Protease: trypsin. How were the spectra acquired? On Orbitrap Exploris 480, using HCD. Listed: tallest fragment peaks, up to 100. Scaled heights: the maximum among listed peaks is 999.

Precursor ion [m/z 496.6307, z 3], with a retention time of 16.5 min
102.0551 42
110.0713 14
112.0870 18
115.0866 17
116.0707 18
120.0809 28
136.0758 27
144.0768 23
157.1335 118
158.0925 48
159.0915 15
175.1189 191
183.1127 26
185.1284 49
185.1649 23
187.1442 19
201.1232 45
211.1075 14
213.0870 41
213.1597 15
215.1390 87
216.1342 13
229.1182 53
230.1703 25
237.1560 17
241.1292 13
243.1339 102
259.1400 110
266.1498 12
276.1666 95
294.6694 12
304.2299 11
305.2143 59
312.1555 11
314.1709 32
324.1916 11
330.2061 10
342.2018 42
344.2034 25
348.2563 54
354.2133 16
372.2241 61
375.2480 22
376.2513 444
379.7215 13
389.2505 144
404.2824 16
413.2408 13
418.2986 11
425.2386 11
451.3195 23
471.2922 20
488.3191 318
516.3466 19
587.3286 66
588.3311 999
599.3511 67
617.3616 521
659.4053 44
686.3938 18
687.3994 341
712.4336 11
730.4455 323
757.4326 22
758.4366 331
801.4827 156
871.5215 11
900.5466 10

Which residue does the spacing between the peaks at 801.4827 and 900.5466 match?
Gap 99.0639: valine (V), residue mass 99.0684.

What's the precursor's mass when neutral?
The calculation (m/z − 1.00728) × 3 returns 1486.870 Da.

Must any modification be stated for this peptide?
Modified: yes (a TMTpro tag on the N-terminus).

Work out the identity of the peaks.
175.1189 -> y1, 276.1666 -> y2, 389.2505 -> y3, 488.3191 -> y4, 617.3616 -> y5, 730.4455 -> y6, 801.4827 -> y7, 900.5466 -> y8, 376.2513 -> b1, 588.3311 -> b3, 687.3994 -> b4, 758.4366 -> b5, 871.5215 -> b6, 158.0925 -> y1-NH3, 259.1400 -> y2-NH3, 372.2241 -> y3-NH3, 471.2922 -> y4-NH3, 599.3511 -> y5-H2O, 712.4336 -> y6-H2O, 348.2563 -> a1, 659.4053 -> a4, 157.1335 -> internal AI-CO, 185.1284 -> internal AI, 185.1649 -> internal VL-CO, 187.1442 -> internal LT-CO, 201.1232 -> internal EV-CO, 211.1075 -> internal EV-H2O, 213.0870 -> internal PD, 213.1597 -> internal VL, 215.1390 -> internal LT, 229.1182 -> internal EV, 243.1339 -> internal IE, 312.1555 -> internal PDV, 314.1709 -> internal AIE, 324.1916 -> internal IEV-H2O, 342.2018 -> internal IEV, 413.2408 -> internal VAIE, 102.0551 -> E immonium, 112.0870 -> R-NH3 immonium, 305.2143 -> tag ion

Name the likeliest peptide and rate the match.
1. [TMTpro]-APDVAIEVLTR (confidence 99%)

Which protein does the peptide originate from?
Homeobox protein cut-like 1 (Cux1, P53564), residues 273 to 283.

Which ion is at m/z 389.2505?
Peak at m/z 389.2505, assigned y3: the last 3 residues (LTR), charge 1+.

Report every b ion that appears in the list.
b1, b3, b4, b5 and b6.